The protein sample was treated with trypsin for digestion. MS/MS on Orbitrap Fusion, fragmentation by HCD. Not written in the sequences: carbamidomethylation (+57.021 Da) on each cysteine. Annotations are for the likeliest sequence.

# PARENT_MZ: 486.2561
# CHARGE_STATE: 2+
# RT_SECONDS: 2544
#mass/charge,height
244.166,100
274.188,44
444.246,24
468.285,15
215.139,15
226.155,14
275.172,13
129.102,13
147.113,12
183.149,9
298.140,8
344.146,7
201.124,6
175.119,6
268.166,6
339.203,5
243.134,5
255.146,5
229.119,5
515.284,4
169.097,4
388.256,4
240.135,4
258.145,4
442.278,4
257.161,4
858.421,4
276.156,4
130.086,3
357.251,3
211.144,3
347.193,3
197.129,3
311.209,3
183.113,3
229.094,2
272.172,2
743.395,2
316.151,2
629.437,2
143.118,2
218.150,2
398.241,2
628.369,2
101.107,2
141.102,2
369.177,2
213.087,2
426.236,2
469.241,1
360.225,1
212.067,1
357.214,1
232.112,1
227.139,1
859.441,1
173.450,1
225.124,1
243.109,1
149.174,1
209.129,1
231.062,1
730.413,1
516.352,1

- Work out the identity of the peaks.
  147.113,y1
276.156,y2
347.193,y3
444.246,y4
515.284,y5
258.145,y5²⁺
628.369,y6
743.395,y7
858.421,y8
229.119,b2
344.146,b3
129.102,y1-H2O
130.086,y1-NH3
426.236,y4-H2O
201.124,a2
316.151,a3
240.135,int(APA)
298.140,int(PAE)
369.177,int(APAE)
101.107,imm. K

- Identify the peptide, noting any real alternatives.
  #1 IDDLAPAEK (confident, 99%)

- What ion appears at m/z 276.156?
  mz=276.156; ion=y2; description=the last 2 residues (EK), charge 1+